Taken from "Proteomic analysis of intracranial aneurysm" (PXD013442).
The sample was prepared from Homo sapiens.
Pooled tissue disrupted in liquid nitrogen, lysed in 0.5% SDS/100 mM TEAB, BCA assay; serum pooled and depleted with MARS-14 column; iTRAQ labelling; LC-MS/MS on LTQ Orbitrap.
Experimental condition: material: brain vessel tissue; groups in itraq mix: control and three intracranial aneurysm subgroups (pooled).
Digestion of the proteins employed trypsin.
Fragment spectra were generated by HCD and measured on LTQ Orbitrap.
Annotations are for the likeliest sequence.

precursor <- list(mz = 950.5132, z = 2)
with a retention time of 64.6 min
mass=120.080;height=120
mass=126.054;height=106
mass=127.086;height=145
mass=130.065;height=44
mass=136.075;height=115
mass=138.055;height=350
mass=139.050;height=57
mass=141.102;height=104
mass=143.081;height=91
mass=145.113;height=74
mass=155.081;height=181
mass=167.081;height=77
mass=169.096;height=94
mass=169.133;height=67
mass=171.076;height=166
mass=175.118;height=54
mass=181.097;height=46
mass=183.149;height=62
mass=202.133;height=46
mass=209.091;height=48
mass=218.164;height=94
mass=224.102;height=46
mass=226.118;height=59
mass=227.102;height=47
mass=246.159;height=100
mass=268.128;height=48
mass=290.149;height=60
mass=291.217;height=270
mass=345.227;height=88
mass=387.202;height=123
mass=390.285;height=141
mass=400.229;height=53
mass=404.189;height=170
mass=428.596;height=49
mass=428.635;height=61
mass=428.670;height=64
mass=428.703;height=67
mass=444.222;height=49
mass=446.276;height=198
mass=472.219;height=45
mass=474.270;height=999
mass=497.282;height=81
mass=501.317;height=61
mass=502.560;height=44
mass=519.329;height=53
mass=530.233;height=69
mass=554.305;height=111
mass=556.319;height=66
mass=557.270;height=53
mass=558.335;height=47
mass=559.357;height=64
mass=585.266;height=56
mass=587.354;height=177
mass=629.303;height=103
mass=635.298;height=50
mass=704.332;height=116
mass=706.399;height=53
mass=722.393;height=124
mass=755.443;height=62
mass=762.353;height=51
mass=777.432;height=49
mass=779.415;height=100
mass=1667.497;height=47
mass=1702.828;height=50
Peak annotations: 218.16 [a1]; 246.16 [b1]; 291.22 [y1]; 345.23 [b2]; 390.29 [y2]; 446.28 [a3]; 474.27 [b3]; 501.32 [y3-H2O]; 519.33 [y3]; 559.36 [a4]; 587.35 [b4]
Candidates, best first: {"[iTRAQ4plex]-TVEIPDPVEAGEEVK[iTRAQ4plex]": "99%"}
Mods: an iTRAQ 4-plex tag on the N-terminus and an iTRAQ 4-plex tag on K15
Share of listed intensity explained: 34%
Backbone bonds with an ion: 7 of 14
Species: Homo sapiens
Observed mass: 1899.012 Da
Stretches of unproven order: P5-E12